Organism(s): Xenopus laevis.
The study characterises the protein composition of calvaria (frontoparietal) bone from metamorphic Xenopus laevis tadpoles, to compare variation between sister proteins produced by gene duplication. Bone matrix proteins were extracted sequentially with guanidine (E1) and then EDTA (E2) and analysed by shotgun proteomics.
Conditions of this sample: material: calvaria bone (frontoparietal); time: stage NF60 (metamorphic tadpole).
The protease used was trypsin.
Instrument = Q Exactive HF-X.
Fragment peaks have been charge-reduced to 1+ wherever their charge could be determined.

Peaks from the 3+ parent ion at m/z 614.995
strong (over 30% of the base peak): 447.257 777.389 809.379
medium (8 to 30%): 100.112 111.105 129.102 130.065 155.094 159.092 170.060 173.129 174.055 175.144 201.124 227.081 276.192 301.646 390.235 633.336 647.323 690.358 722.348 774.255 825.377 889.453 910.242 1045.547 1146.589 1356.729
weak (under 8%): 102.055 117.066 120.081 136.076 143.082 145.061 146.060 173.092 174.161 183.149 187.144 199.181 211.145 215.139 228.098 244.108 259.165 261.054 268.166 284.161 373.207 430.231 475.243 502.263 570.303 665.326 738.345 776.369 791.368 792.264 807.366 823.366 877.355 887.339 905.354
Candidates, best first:
1) ATISNPITGVLETAHYR	0.99
Mods: none
Molecular formula: C81H131N23O26
Calculated mass: 1841.9636 Da
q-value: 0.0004
Measured neutral mass: 1841.963 Da
Interpreted peaks: {"102.055": "immonium E", "136.076": "immonium Y", "173.092": "b2", "268.166": "b3-H2O", "373.207": "b4", "475.243": "y3", "647.323": "y5", "776.369": "y6", "889.453": "y7", "1045.547": "y9", "1146.589": "y10", "1356.729": "y12"}